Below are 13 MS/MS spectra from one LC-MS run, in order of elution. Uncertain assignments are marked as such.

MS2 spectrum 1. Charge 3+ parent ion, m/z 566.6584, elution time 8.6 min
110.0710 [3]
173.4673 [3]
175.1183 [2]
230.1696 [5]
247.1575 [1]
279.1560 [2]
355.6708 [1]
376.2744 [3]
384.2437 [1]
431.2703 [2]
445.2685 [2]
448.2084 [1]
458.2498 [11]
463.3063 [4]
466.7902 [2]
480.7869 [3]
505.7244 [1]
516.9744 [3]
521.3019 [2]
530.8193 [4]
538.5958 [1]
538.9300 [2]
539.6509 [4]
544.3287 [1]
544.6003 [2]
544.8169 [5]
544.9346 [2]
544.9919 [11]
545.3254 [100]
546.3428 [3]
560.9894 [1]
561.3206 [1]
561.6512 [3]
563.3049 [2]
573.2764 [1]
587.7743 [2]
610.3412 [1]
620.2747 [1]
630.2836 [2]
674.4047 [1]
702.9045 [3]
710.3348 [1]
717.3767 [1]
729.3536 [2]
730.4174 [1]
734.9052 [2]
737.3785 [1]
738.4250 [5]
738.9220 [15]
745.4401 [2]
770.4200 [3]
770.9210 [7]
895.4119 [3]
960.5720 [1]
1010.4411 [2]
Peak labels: y1 376.2744; y2 463.3063; y3 610.3412; b4(2+) 445.2685; b5 960.5720; b5(2+) 480.7869; b6(2+) 544.8169; y3-64 546.3428; y4-64 674.4047; y5-64 745.4401; prec-64(3+) 545.3254; cleaved tag 230.1696
Peptide candidates:
1) (tmt)-K(tmt)GGM(cam)AQM(ox)SK(tmt), 40%

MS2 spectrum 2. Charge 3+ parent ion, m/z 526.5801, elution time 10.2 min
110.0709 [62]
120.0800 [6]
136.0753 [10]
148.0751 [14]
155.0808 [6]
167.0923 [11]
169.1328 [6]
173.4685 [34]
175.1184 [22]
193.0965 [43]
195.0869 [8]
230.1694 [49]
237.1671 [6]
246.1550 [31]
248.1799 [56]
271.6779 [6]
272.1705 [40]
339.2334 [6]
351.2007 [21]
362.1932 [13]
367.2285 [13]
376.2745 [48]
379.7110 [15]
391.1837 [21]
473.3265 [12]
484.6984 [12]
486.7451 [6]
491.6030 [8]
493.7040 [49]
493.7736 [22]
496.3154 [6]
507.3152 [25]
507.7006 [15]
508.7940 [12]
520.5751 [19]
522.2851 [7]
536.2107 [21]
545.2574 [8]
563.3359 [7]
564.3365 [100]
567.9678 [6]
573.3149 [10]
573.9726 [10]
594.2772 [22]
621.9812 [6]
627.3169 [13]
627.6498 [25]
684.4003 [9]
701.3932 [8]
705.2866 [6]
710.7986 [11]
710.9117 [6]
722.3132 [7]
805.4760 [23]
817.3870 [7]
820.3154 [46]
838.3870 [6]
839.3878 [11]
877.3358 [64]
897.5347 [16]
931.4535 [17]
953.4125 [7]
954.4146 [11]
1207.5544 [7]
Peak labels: y1 376.2745; y2 507.3152; y3 564.3365; y4 701.3932; y4(2+) 351.2007; y5(2+) 379.7110; y9(2+) 594.2772; prec-17(3+) 520.5751; imm. H 110.0709; cleaved tag 230.1694
Peptide candidates:
1) (tmt)-C(cam)PGC(cam)DGHGMK(tmt) via the M+1 peak, 90%
Modified residues: a TMT 6/10/11-plex tag on the N-terminus, carbamidomethylation on C1, carbamidomethylation on C4 and a TMT 6/10/11-plex tag on K10
Formula: C58[13C]8H107N17[15N]2O19S3
Calculated monoisotopic mass: 1575.7362 Da
Organism: Chaetomium thermophilum
Order not shown by the fragments: P2-D5

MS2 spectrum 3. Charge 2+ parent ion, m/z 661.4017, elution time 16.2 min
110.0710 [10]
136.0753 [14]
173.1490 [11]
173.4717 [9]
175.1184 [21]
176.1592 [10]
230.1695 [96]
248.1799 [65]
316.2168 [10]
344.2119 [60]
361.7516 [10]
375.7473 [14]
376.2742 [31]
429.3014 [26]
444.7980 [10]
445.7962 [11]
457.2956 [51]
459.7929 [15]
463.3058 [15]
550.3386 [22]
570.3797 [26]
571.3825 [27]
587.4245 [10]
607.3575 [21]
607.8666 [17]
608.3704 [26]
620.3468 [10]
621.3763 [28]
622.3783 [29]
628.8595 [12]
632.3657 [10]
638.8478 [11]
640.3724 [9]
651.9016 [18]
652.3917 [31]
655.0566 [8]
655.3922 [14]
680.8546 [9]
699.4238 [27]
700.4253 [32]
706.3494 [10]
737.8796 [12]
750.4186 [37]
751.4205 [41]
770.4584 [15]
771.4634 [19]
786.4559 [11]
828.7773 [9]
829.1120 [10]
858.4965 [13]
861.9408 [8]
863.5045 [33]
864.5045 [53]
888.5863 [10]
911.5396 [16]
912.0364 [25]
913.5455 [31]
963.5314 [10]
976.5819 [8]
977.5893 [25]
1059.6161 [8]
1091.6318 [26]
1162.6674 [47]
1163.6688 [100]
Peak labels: y1 376.2742; y2 463.3058; y3 550.3386; y4 621.3763; y5 750.4186; y6 863.5045; y7 976.5819; b1 344.2119; b2 457.2956; b3 570.3797; b4 699.4238; b5 770.4584; a1 316.2168; a2 429.3014; cleaved tag 230.1695; b3 iso1 571.3825; y4 iso1 622.3783; b4 iso1 700.4253; y5 iso1 751.4205; b5 iso1 771.4634; y6 iso1 864.5045; y7 iso1 977.5893
Peptide candidates:
1) (tmt)-NIIEASSK(tmt) via the M+2 peak, 99%
Modified residues: a TMT 6/10/11-plex tag on the N-terminus and a TMT 6/10/11-plex tag on K8
Formula: C52[13C]8H104N12[15N]2O18
Calculated monoisotopic mass: 1318.7862 Da
Organism: Chaetomium thermophilum
Order not shown by the fragments: none

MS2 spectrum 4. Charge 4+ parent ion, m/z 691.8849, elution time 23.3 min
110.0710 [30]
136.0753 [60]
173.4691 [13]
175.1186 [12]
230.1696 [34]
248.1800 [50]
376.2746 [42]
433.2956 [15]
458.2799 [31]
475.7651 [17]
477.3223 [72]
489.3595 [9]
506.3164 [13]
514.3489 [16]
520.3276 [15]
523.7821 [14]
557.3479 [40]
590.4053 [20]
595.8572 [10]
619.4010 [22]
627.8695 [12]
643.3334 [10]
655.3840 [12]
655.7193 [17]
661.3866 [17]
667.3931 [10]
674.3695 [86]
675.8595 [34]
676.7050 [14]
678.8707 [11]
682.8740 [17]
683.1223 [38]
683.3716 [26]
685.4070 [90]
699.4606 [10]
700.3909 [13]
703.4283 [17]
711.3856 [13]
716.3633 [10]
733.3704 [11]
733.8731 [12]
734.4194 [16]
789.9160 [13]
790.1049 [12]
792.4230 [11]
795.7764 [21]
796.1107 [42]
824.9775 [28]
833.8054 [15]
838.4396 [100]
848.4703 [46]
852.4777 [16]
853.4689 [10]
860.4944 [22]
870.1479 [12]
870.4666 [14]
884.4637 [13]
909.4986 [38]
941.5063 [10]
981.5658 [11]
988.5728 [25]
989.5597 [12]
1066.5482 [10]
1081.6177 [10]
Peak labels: y1 175.1186; y9 1066.5482; y11(2+) 675.8595; y12(2+) 733.3704; y13(2+) 789.9160; y14(2+) 838.4396; b2 506.3164; b3 619.4010; b8 988.5728; imm. Y 136.0753; cleaved tag 230.1696; y12(2+) iso1 733.8731
Peptide candidates:
1) (tmt)-YIIAPGSGVPIDQRPPIPTQEER via the M+2 peak, 90%
Modified residues: a TMT 6/10/11-plex tag on the N-terminus
Formula: C121[13C]4H201N32[15N]O37
Calculated monoisotopic mass: 2761.4966 Da
Organism: Chaetomium thermophilum
Order not shown by the fragments: Y1-I2, A4-G8, Q13-R14, P15-E22

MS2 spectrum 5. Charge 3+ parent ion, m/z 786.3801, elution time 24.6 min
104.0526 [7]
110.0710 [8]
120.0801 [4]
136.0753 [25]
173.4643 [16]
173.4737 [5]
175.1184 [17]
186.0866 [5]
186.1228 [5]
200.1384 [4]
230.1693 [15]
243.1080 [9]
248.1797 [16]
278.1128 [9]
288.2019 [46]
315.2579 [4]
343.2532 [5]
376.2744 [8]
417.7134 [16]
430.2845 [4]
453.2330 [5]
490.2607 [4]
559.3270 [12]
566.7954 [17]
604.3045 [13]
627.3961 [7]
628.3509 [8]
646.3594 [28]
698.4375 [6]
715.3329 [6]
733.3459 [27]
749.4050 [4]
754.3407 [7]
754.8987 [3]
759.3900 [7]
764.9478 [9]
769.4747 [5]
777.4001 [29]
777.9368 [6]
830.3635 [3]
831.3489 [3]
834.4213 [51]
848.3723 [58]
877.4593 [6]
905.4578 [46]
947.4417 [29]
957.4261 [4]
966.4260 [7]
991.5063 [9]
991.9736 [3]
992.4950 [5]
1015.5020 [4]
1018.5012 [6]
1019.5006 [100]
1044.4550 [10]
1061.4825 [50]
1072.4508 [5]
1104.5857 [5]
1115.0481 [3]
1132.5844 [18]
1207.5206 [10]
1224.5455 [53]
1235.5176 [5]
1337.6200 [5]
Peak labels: y1 175.1184; y2 288.2019; y4 490.2607; y5 604.3045; y6 733.3459; y7 848.3723; y8 947.4417; y9 1061.4825; y10 1224.5455; y11 1337.6200; b1 343.2532; b2 430.2845; b3 559.3270; b4 646.3594; b5 777.4001; b6 834.4213; b7 905.4578; b8 1019.5006; b9 1132.5844; y6-18 715.3329; y7-18 830.3635; y7-17 831.3489; y9-17 1044.4550; y10-17 1207.5206; b4-18 628.3509; b5-18 759.3900; a1 315.2579; a5 749.4050; a7 877.4593; a8 991.5063; a9 1104.5857; int(AN) 186.0866; int(GAN) 243.1080; int(YN) 278.1128; imm. M 104.0526; imm. Y 136.0753; cleaved tag 230.1693
Peptide candidates:
1) (tmt)-ISESMGANIYNVDENSDLR via the M+1 peak, 99%
Modified residues: a TMT 6/10/11-plex tag on the N-terminus
Formula: C95[13C]4H159N26[15N]O37S
Calculated monoisotopic mass: 2355.1215 Da
Organism: Chaetomium thermophilum
Order not shown by the fragments: S16-D17

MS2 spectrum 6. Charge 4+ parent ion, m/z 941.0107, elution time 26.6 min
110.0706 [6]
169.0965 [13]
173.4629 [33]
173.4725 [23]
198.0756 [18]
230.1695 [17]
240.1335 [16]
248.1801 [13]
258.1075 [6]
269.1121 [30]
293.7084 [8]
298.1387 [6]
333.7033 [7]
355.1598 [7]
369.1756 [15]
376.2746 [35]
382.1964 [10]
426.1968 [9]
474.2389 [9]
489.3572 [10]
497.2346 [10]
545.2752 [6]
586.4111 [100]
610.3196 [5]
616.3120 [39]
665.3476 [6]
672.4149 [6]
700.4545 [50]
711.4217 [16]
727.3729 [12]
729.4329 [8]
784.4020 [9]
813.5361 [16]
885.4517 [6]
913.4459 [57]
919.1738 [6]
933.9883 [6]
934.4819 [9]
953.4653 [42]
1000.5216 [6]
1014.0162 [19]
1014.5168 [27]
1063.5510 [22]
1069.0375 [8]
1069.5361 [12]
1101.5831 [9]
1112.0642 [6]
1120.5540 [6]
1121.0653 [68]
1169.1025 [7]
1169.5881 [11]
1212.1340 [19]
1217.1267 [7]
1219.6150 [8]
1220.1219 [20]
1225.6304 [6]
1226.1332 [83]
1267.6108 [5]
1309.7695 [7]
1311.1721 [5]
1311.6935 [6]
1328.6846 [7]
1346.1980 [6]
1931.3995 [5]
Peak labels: y1 376.2746; y2 489.3572; y3 586.4111; y3(2+) 293.7084; y4 700.4545; y5 813.5361; y11 1309.7695; b2 474.2389; b3 545.2752; b4 616.3120; b6 784.4020; b7 913.4459; b16(2+) 1014.0162; b17(2+) 1063.5510; b18(2+) 1121.0653; b19(2+) 1169.5881; b20(2+) 1226.1332; b18-18(2+) 1112.0642; b20-18(2+) 1217.1267; a7 885.4517; int(AP) 169.0965; int(AAP) 240.1335; int(DAA) 258.1075; int(PAE) 298.1387; int(DAAP) 355.1598; int(APAE) 369.1756; int(PAAEG) 426.1968; int(PAAEGA) 497.2346; cleaved tag 230.1695; b16(2+) iso1 1014.5168
Peptide candidates:
1) (tmt)-EDAAPAEPAADSSEVK(tmt)VDPLPAAEGALNPIK(tmt) via the M+1 peak, 99%
Modified residues: a TMT 6/10/11-plex tag on the N-terminus, a TMT 6/10/11-plex tag on K16 and a TMT 6/10/11-plex tag on K31
Formula: C157[13C]12H274N37[15N]3O55
Calculated monoisotopic mass: 3759.0187 Da
Organism: Chaetomium thermophilum
Order not shown by the fragments: E1-D2, P5-A6, P8-K16, P21-A26

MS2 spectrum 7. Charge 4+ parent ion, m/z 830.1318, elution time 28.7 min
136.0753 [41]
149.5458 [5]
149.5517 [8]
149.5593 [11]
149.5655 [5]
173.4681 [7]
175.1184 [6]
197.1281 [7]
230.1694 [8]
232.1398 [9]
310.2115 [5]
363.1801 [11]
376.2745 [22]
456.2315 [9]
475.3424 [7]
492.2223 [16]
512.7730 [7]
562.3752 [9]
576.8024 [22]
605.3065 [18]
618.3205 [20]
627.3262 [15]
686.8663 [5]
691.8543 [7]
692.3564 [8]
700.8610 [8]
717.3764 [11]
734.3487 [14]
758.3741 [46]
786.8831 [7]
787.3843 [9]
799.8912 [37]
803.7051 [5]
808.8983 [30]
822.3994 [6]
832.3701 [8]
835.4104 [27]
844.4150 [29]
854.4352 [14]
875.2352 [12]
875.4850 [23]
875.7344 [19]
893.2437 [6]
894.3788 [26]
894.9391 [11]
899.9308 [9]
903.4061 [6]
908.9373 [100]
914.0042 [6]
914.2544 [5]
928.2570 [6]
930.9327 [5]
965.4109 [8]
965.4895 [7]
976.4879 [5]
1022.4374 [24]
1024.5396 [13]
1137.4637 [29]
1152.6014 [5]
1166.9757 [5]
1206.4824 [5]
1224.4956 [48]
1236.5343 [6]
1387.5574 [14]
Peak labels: y1 175.1184; y2 232.1398; y3 363.1801; y4 492.2223; y5 605.3065; y6 734.3487; y7 894.3788; y8 965.4109; y9 1022.4374; y10 1137.4637; y11 1224.4956; y12 1387.5574; b4 717.3764; b5 854.4352; b6(2+) 456.2315; b7 1024.5396; b7(2+) 512.7730; b8 1152.6014; b8(2+) 576.8024; b9(2+) 627.3262; b10(2+) 700.8610; b11(2+) 758.3741; b12(2+) 808.8983; b13(2+) 844.4150; b14(2+) 908.9373; y11-18 1206.4824; b9-18(2+) 618.3205; b10-18(2+) 691.8543; b12-18(2+) 799.8912; b13-18(2+) 835.4104; b14-18(2+) 899.9308; imm. Y 136.0753; cleaved tag 230.1694; b10-18(2+) iso1 692.3564
Peptide candidates:
1) (tmt)-TAWEHGIQTFDTAEIYSN(deam)GAC(cam)EIEMGR via the M+1 peak, 90%
Modified residues: a TMT 6/10/11-plex tag on the N-terminus, deamidation on N18 and carbamidomethylation on C21
Formula: C140[13C]4H215N36[15N]O49S2
Calculated monoisotopic mass: 3315.5015 Da
Organism: Chaetomium thermophilum
Order not shown by the fragments: T1-E4

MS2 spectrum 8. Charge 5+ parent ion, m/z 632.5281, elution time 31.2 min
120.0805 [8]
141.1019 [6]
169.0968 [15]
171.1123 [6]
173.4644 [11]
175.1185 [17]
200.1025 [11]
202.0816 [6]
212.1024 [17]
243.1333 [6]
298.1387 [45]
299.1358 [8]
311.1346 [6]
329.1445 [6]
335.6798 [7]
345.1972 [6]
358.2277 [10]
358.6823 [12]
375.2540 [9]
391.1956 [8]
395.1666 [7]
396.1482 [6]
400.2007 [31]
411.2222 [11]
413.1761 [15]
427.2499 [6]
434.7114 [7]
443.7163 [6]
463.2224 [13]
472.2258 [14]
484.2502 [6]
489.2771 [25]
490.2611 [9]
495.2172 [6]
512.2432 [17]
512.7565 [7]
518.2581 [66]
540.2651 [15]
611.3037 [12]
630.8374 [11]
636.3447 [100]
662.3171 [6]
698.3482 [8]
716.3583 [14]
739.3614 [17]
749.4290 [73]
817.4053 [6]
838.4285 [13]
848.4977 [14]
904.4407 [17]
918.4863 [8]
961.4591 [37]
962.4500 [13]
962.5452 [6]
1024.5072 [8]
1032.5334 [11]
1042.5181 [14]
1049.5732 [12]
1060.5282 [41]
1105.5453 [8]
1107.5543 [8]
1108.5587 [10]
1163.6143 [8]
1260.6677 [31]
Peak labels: y1 175.1185; y4 489.2771; y5 636.3447; y6 749.4290; y7 848.4977; y8 962.5452; y9 1049.5732; y10 1163.6143; y11 1260.6677; y11(2+) 630.8374; b2 358.2277; b3 518.2581; b5 716.3583; b6 817.4053; b7 904.4407; b8 961.4591; b9 1060.5282; b5-18 698.3482; b9-18 1042.5181; a3 490.2611; a9 1032.5334; int(PA-28) 141.1019; int(PA) 169.0968; int(AQ) 200.1025; int(NS) 202.0816; int(PN) 212.1024; int(EI) 243.1333; int(PAE) 298.1387; int(PNS) 299.1358; int(EAQ-18) 311.1346; int(EAQ) 329.1445; int(PAEI) 411.2222; int(PNSN) 413.1761; int(PNSNV) 512.2432; int(PAEIE) 540.2651; int(PAEIEA) 611.3037; imm. F 120.0805
Peptide candidates:
1) (tmt)-GAC(cam)PTTSGVPAEIEAQVPNSNVIFSNIR via the M+1 peak, 98%
Modified residues: a TMT 6/10/11-plex tag on the N-terminus and carbamidomethylation on C3
Formula: C133[13C]4H222N37[15N]O45S
Calculated monoisotopic mass: 3156.6077 Da
Organism: Chaetomium thermophilum
Order not shown by the fragments: G1-A2, P4-T5, P10-V17, S25-I27

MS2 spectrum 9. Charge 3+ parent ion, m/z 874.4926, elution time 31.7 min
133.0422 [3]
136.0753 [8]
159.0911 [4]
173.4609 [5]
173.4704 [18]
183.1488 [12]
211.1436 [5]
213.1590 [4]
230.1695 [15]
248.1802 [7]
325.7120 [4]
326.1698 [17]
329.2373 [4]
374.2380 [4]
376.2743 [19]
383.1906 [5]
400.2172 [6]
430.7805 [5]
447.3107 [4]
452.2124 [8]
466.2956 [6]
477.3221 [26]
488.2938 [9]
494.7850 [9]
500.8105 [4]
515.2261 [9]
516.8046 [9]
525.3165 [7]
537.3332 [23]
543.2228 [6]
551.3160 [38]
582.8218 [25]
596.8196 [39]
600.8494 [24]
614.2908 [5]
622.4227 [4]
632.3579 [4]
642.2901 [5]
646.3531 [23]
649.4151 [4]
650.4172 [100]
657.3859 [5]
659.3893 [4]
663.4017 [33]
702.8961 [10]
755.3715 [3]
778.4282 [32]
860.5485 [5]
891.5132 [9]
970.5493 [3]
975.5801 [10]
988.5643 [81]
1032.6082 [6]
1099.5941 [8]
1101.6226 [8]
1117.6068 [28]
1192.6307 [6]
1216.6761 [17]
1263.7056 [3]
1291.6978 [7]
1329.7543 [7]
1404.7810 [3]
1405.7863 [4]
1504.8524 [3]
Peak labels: y1 376.2743; y2 477.3221; y3 663.4017; y4 778.4282; y5 891.5132; y6 988.5643; y6(2+) 494.7850; y7 1117.6068; y8 1216.6761; y9 1329.7543; b1 329.2373; b2 466.2956; b3 537.3332; b4 650.4172; b4(2+) 325.7120; b5(2+) 374.2380; b6 860.5485; b6(2+) 430.7805; b7 975.5801; b7(2+) 488.2938; b8 1032.6082; b8(2+) 516.8046; b9 1192.6307; b9(2+) 596.8196; b10 1291.6978; b10(2+) 646.3531; b11 1404.7810; b11(2+) 702.8961; y6-18 970.5493; y7-18 1099.5941; a4 622.4227; a10 1263.7056; int(IP-28) 183.1488; int(IP) 211.1436; int(VL) 213.1590; int(PLD) 326.1698; int(PLDG) 383.1906; int(PLDGC(cam)) 543.2228; int(PLDGC(cam)V) 642.2901; imm. C(cam) 133.0422; imm. W 159.0911; cleaved tag 230.1695; b11 iso1 1405.7863
Peptide candidates:
1) (tmt)-VHAIPLDGC(cam)VLVEPIDWTK(tmt) via the M+1 peak, 99%
Modified residues: a TMT 6/10/11-plex tag on the N-terminus, carbamidomethylation on C9 and a TMT 6/10/11-plex tag on K19
Formula: C115[13C]8H196N26[15N]2O32S
Calculated monoisotopic mass: 2619.4500 Da
Organism: Chaetomium thermophilum
Order not shown by the fragments: none

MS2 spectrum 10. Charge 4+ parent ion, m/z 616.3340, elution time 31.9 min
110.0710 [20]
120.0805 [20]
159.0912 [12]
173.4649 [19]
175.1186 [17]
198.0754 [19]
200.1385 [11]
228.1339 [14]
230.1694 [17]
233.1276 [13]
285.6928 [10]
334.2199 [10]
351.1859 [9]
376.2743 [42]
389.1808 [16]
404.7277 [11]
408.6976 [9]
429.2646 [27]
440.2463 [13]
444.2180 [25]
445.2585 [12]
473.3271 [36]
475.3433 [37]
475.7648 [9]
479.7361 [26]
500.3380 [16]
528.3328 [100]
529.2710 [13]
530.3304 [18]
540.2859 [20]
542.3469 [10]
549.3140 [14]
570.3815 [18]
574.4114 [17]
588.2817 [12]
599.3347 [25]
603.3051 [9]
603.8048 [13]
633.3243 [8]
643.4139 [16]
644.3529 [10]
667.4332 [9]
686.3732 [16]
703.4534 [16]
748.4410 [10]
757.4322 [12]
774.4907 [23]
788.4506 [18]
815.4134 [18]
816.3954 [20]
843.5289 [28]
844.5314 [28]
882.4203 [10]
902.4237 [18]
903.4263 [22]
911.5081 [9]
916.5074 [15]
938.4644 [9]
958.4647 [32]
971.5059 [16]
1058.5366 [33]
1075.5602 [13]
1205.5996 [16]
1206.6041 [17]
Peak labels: y1 175.1186; y5 549.3140; y6 686.3732; y7 815.4134; y9 971.5059; y10 1058.5366; y11 1205.5996; y11(2+) 603.3051; b3 429.2646; b4 528.3328; b6 788.4506; b7 916.5074; a4 500.3380; int(AGV) 228.1339; int(PYQ) 389.1808; imm. H 110.0710; imm. F 120.0805; cleaved tag 230.1694; y11(2+) iso1 603.8048; y11 iso1 1206.6041
Peptide candidates:
1) (tmt)-AAGVPYQINLFSGVEHGFAVR via the M+1 peak, 98%
Modified residues: a TMT 6/10/11-plex tag on the N-terminus
Formula: C111[13C]4H174N29[15N]O30
Calculated monoisotopic mass: 2460.3117 Da
Organism: Chaetomium thermophilum
Order not shown by the fragments: A1-G3, P5-Y6, I8-L10, G13-V14, G17-V20

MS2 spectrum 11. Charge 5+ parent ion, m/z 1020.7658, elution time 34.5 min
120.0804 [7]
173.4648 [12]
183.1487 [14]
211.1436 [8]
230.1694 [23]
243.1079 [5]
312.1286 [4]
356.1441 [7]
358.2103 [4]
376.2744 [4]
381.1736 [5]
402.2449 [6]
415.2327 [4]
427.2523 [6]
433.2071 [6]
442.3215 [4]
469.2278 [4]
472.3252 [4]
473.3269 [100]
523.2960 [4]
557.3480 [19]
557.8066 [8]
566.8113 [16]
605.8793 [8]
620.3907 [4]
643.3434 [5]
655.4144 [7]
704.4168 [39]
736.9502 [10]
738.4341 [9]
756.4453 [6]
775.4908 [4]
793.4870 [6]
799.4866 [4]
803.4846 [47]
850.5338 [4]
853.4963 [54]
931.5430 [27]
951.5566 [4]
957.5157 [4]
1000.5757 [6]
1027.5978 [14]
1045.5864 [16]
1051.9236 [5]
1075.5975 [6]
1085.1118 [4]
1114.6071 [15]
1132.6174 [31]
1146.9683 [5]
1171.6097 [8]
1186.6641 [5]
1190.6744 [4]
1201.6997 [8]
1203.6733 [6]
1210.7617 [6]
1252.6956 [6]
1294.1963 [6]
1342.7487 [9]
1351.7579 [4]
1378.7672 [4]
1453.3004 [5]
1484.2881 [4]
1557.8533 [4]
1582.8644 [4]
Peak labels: y1 376.2744; y2 473.3269; y5 756.4453; y6 853.4963; y6(2+) 427.2523; y7 1210.7617; y7(2+) 605.8793; y8(2+) 655.4144; y9(2+) 736.9502; y10(2+) 793.4870; y14(2+) 1027.5978; y15(2+) 1085.1118; y19(3+) 951.5566; y22(3+) 1051.9236; y23(3+) 1075.5975; y25(3+) 1146.9683; y27(3+) 1203.6733; y28(3+) 1252.6956; b2 442.3215; b3 557.3480; b4 704.4168; b5 803.4846; b6 931.5430; b7 1045.5864; b8 1132.6174; b10 1342.7487; y5-18 738.4341; b8-18 1114.6071; a5 775.4908; int(PI-28) 183.1487; int(PI) 211.1436; int(QN) 243.1079; int(PEE) 356.1441; int(PIF) 358.2103; int(PPAD) 381.1736; int(PIFG) 415.2327; int(FGLD) 433.2071; int(PEEI) 469.2278; int(PIFGLD) 643.3434; imm. F 120.0804; cleaved tag 230.1694
Peptide candidates:
1) (tmt)-LVDFVQNSPIFGLDVADADK(tmt)VQVDPEEILYVK(tmt)PPADPK(tmt) via the M+2 peak, 75%
2) (tmt)-LVDFVQNSPIFGLDVADADK(tmt)VQ(deam)VDPEEILYVK(tmt)PPADPK(tmt) via the M+1 peak, 25%
The 1 Da shift has two readings: isotope or deamidation.
Organism: Chaetomium thermophilum

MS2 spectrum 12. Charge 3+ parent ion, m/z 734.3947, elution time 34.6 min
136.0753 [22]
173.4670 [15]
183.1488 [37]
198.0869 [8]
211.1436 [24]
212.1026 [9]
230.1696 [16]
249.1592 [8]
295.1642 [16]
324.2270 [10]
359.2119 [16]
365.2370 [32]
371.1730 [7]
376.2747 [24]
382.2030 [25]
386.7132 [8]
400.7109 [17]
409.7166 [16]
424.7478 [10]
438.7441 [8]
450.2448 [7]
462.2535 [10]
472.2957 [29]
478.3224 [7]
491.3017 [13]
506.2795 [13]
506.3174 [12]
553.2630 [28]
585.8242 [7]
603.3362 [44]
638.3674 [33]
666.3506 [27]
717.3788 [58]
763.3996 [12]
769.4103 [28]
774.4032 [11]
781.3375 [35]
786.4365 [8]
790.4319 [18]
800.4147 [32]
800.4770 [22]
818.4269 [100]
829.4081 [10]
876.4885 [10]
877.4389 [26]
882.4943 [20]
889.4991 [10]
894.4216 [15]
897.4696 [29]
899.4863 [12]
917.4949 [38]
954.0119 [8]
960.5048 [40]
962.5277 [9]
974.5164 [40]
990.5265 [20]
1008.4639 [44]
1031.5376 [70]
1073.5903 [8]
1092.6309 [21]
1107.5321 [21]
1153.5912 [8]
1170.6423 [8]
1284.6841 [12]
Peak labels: y1 376.2747; y2 491.3017; y3 638.3674; y4 769.4103; y5 882.4943; y7 1092.6309; b1 359.2119; b2 506.2795; b4 781.3375; b5 894.4216; b6 1008.4639; b7 1107.5321; int(PII) 324.2270; cleaved tag 230.1696
Peptide candidates:
1) (tmt)-EFC(cam)DLNVPIIMFDK(tmt) via the M+2 peak, 99%
Modified residues: a TMT 6/10/11-plex tag on the N-terminus, carbamidomethylation on C3 and a TMT 6/10/11-plex tag on K14
Formula: C95[13C]8H161N19[15N]2O27S2
Calculated monoisotopic mass: 2198.1521 Da
Organism: Chaetomium thermophilum
Order not shown by the fragments: C3-D4, P8-I9

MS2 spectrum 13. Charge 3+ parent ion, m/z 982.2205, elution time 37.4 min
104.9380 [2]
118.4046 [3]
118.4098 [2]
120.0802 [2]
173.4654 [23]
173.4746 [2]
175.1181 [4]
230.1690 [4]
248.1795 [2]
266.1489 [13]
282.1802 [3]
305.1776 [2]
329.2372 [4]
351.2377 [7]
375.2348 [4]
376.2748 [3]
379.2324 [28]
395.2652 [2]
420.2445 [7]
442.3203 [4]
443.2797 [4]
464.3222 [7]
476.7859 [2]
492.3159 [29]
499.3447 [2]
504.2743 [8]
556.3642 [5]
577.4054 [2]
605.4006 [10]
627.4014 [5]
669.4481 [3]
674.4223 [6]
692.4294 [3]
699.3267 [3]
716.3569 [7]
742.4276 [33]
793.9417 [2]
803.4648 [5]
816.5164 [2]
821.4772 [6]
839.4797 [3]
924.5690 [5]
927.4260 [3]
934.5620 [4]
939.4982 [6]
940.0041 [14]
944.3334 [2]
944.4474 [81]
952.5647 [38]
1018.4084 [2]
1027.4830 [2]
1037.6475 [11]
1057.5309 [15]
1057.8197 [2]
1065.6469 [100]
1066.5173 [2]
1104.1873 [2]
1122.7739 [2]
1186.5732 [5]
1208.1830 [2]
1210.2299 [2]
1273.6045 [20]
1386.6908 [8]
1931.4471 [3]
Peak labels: y1 175.1181; y3 375.2348; y4 504.2743; y6 716.3569; y8 944.4474; y9 1057.5309; y10 1186.5732; y11 1273.6045; y12 1386.6908; y17(2+) 939.4982; b1 329.2372; b2 442.3203; b3 499.3447; b4 627.4014; b5 742.4276; b6 839.4797; b7 952.5647; b8 1065.6469; y6-17 699.3267; y8-17 927.4260; a7 924.5690; a8 1037.6475; int(PPA) 266.1489; int(PAL) 282.1802; int(IPPA) 379.2324; int(PALL) 395.2652; int(PPALL) 492.3159; int(PPALLI) 605.4006; cleaved tag 230.1690; y17(2+) iso1 940.0041
Peptide candidates:
1) (tmt)-VLGQDPLIPPALLISEIPMPDESLR via the M+2 peak, 99%
Modified residues: a TMT 6/10/11-plex tag on the N-terminus
Formula: C131[13C]4H225N30[15N]O39S
Calculated monoisotopic mass: 2941.6401 Da
Organism: Chaetomium thermophilum
Order not shown by the fragments: P9-L13, P18-M19, P20-D21, S23-L24

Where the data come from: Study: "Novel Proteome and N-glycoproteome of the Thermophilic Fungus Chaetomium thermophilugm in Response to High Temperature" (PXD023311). Sample organism: Thermochaetoides thermophila. Experimental condition: strain: CGMCC 3.17990; material: mycelium; medium: CCM medium; time: 3 days growth; temperature: 30, 50 and 55 °C mixed in one TMT set; fraction: 7. Digest: trypsin. Fragment spectra were generated by HCD and measured on Q Exactive Plus.